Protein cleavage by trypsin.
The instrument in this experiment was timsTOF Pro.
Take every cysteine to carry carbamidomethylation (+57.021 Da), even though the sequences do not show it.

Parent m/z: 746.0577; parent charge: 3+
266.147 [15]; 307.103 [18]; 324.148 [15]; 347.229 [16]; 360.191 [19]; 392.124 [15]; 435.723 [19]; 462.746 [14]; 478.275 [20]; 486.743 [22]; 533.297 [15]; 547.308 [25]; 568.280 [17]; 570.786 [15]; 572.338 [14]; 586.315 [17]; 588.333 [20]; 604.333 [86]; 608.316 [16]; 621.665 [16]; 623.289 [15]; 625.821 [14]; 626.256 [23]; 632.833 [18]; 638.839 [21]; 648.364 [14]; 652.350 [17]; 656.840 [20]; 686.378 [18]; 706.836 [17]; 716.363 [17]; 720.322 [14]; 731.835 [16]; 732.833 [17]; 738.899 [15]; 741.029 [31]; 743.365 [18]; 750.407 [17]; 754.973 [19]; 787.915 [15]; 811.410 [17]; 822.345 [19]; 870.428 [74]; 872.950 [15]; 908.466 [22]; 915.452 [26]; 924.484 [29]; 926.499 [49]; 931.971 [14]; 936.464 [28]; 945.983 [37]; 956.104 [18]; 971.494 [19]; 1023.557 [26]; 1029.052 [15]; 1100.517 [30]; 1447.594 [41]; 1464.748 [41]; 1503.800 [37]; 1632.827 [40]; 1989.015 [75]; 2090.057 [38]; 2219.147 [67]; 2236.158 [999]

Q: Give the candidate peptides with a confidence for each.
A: WEERPLLVIETHEGAEVTK - high, 99%

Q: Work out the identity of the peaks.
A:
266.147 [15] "?"; 307.103 [18] "?"; 324.148 [15] "?"; 347.229 [16] "y(3)"; 360.191 [19] "?"; 392.124 [15] "?"; 435.723 [19] "y(8)^2"; 462.746 [14] "b(7)^2"; 478.275 [20] "?"; 486.743 [22] "?"; 533.297 [15] "?"; 547.308 [25] "y(5)"; 568.280 [17] "?"; 570.786 [15] "?"; 572.338 [14] "?"; 586.315 [17] "y(6)-H2O"; 588.333 [20] "?"; 604.333 [86] "y(6)"; 608.316 [16] "?"; 621.665 [16] "?"; 623.289 [15] "?"; 625.821 [14] "?"; 626.256 [23] "?"; 632.833 [18] "?"; 638.839 [21] "?"; 648.364 [14] "?"; 652.350 [17] "?"; 656.840 [20] "y(12)^2"; 686.378 [18] "?"; 706.836 [17] "?"; 716.363 [17] "?"; 720.322 [14] "?"; 731.835 [16] "?"; 732.833 [17] "?"; 738.899 [15] "?"; 741.029 [31] "?"; 743.365 [18] "?"; 750.407 [17] "?"; 754.973 [19] "?"; 787.915 [15] "?"; 811.410 [17] "b(6)"; 822.345 [19] "?"; 870.428 [74] "y(8)"; 872.950 [15] "?"; 908.466 [22] "?"; 915.452 [26] "?"; 924.484 [29] "b(7)"; 926.499 [49] "?"; 931.971 [14] "?"; 936.464 [28] "b(16)-H2O^2"; 945.983 [37] "?"; 956.104 [18] "?"; 971.494 [19] "y(9)"; 1023.557 [26] "b(8)"; 1029.052 [15] "?"; 1100.517 [30] "y(10)"; 1447.594 [41] "?"; 1464.748 [41] "?"; 1503.800 [37] "b(12)"; 1632.827 [40] "b(13)"; 1989.015 [75] "b(17)"; 2090.057 [38] "b(18)"; 2219.147 [67] "?"; 2236.158 [999] "p"

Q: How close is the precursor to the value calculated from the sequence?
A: Theoretical m/z 746.0585; mass error -1.0 ppm.

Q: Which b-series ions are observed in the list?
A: b6, b7, b8, b12, b13, b17 and b18.

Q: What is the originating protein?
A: Long-chain-fatty-acid--CoA ligase (CCNA_00192, A0A0H3C3Z8), residues 473 to 491.